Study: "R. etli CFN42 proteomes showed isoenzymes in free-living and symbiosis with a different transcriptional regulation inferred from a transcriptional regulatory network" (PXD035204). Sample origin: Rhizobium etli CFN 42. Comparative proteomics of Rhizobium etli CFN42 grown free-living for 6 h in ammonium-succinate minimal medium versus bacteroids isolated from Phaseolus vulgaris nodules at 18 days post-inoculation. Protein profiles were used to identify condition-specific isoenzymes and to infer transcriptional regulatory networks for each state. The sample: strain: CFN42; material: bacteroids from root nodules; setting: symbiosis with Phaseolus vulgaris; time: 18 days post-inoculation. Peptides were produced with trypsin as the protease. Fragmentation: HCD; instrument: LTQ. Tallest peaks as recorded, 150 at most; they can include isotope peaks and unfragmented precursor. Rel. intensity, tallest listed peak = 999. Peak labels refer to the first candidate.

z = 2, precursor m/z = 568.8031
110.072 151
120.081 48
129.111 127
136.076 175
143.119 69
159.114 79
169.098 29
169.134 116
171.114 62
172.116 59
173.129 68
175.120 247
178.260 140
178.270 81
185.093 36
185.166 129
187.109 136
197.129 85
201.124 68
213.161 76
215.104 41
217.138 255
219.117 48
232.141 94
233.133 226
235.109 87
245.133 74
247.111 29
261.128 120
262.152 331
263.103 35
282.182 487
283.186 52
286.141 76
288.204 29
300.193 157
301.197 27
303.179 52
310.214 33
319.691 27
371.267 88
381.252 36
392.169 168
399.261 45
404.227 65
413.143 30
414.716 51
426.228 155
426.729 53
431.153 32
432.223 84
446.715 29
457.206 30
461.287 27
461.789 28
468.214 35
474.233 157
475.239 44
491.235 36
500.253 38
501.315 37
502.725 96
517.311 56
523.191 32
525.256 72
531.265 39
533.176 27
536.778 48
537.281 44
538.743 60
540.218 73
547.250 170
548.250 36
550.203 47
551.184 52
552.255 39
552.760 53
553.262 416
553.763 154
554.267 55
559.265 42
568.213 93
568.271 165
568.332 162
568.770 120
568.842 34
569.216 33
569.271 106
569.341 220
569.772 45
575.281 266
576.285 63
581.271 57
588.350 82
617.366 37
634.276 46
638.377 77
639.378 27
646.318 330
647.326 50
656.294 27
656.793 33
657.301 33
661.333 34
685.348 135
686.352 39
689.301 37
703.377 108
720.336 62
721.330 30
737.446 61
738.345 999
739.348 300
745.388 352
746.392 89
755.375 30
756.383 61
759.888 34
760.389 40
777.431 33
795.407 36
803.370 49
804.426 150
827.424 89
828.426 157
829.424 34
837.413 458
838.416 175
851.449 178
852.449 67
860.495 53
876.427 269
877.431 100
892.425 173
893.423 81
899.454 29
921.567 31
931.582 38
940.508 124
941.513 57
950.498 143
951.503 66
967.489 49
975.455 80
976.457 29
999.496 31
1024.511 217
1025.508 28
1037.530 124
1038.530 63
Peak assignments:
- y1, 175.120
- y2, 262.152
- y4, 474.233
- y5, 575.281
- y6, 738.345
- y7, 837.413
- y8, 950.498
- y9, 1037.530
- b2, 187.109
- b3, 300.193
- b4, 399.261
- y4-NH3, 457.206
- y6-H2O, 720.336
- b2-H2O, 169.098
- b3-H2O, 282.182
- b4-H2O, 381.252
- a2, 159.114
- a4, 371.267
- imm. Y, 136.076
- b3-H2O isotope, 283.186
- b3 isotope, 301.197
- y4 isotope, 475.239
- y5 isotope, 576.285
- y6 isotope, 739.348
- y7 isotope, 838.416
- y8 isotope, 951.503
- y9 isotope, 1038.530
Best hit: VSLVYTPDSR
Confidence: near certain, 99%
Precursor mass error: +3.8 ppm; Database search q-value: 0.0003; Protein: Hypothetical conserved protein (RHE_CH01280, Q2KAQ1); Position in protein: 32-41; Protein's organism: Rhizobium etli; Measured neutral mass: 1135.592 Da; Residues the ladder does not order: P7-D8
Looks chimeric with: M[Oxidation]IMVVDEAGR (2+), giving y2 232.141, b2 261.128, y3 303.179, b3 392.169, y4 432.223, b4 491.235, y5 547.250, y6 646.318, y7 745.388, y8 876.427